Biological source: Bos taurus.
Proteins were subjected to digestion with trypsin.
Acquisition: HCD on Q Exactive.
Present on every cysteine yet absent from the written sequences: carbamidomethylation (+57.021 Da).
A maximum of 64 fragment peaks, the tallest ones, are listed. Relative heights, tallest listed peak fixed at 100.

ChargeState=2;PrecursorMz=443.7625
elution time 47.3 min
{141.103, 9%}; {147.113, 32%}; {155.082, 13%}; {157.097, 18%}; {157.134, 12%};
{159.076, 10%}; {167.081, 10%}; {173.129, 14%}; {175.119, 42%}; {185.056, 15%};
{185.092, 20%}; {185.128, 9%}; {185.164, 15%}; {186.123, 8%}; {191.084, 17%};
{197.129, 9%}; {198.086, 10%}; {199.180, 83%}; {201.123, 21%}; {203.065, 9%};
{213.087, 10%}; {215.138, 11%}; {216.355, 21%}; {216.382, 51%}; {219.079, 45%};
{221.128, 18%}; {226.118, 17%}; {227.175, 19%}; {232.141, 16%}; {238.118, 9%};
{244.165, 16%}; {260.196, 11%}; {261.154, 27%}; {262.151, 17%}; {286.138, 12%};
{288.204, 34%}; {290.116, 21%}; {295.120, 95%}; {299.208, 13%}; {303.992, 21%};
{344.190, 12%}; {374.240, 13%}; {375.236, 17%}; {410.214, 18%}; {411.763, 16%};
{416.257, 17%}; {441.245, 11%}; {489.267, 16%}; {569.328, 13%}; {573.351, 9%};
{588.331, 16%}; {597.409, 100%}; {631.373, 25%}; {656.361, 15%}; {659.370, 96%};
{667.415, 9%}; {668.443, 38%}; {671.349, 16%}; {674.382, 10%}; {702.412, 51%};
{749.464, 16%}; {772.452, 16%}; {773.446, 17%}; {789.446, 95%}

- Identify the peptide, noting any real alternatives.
  M[+15.9949]AAPVLLR
Confidence: strong, 95%
Alternative assignments: none

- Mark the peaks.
  175.119 -> y1; 288.204 -> y2; 597.409 -> y5; 299.208 -> y5^2; 668.443 -> y6; 219.079 -> b2; 290.116 -> b3; 155.082 -> b2-CH4SO; 226.118 -> b3-CH4SO; 191.084 -> a2; 411.763 -> precursor-CH4SO^2

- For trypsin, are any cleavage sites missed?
  There are none.

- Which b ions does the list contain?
  b2 and b3.

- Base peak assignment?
  The identity of the m/z 597.409 peak is y5: the last 5 residues (PVLLR), charge 1+.

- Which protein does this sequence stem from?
  vitamin-K-epoxide reductase (warfarin-sensitive) (VKORC1L1, A0AAA9SWV9), residues 126 to 133.